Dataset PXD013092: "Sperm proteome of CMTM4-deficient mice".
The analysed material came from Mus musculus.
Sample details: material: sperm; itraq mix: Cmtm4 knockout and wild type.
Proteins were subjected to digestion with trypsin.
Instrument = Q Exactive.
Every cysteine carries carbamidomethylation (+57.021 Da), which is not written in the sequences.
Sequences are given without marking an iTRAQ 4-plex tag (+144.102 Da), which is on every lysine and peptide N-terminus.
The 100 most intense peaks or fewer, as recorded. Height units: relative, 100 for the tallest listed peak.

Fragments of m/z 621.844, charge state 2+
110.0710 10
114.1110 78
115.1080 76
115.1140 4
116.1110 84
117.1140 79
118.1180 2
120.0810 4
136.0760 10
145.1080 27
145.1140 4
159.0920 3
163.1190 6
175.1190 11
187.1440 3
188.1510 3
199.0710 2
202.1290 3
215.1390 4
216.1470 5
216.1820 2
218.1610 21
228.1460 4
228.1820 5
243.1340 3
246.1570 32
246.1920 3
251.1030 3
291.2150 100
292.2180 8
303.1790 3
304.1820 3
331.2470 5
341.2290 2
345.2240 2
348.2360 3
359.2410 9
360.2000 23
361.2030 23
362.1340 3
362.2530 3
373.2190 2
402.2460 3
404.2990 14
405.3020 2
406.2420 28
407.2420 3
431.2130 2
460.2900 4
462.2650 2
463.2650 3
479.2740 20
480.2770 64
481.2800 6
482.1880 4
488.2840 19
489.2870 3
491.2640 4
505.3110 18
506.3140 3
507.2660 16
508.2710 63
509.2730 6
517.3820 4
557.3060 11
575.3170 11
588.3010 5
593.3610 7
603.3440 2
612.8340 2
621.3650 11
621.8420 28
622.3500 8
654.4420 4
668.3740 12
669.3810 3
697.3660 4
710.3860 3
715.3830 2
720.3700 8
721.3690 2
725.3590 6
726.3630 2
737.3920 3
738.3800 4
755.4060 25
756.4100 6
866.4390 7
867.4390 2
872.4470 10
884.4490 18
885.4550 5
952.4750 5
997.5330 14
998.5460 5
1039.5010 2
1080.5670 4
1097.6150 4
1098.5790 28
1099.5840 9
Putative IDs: {"TIESYVDK": "99%"}
Formula: C50[13C]6H91N11[15N]2O18
Share of listed intensity explained: 63%
Bonds covered: 7 of 7
Order taken from the database: none
Peaks accounted for: {"291.2150": "y1", "406.2420": "y2", "505.3110": "y3", "668.3740": "y4", "755.4060": "y5", "884.4490": "y6", "997.5330": "y7", "246.1570": "b1", "359.2410": "b2", "488.2840": "b3", "575.3170": "b4", "738.3800": "b5", "952.4750": "b7", "737.3920": "y5-H2O", "866.4390": "y6-H2O", "341.2290": "b2-H2O", "557.3060": "b4-H2O", "720.3700": "b5-H2O", "218.1610": "a1", "331.2470": "a2", "460.2900": "a3", "710.3860": "a5", "612.8340": "parent-H2O^2", "621.8420": "parent^2", "215.1390": "int(IE-CO)", "243.1340": "int(IE)", "251.1030": "int(SY)", "136.0760": "immonium Y", "145.1080": "cleaved tag", "114.1110": "tag reporter", "115.1080": "tag reporter", "115.1140": "tag reporter", "116.1110": "tag reporter", "117.1140": "tag reporter", "118.1180": "tag reporter isotope", "292.2180": "y1 isotope", "407.2420": "y2 isotope", "489.2870": "b3 isotope", "506.3140": "y3 isotope", "669.3810": "y4 isotope", "721.3690": "b5-H2O isotope", "756.4100": "y5 isotope", "867.4390": "y6-H2O isotope", "885.4550": "y6 isotope"}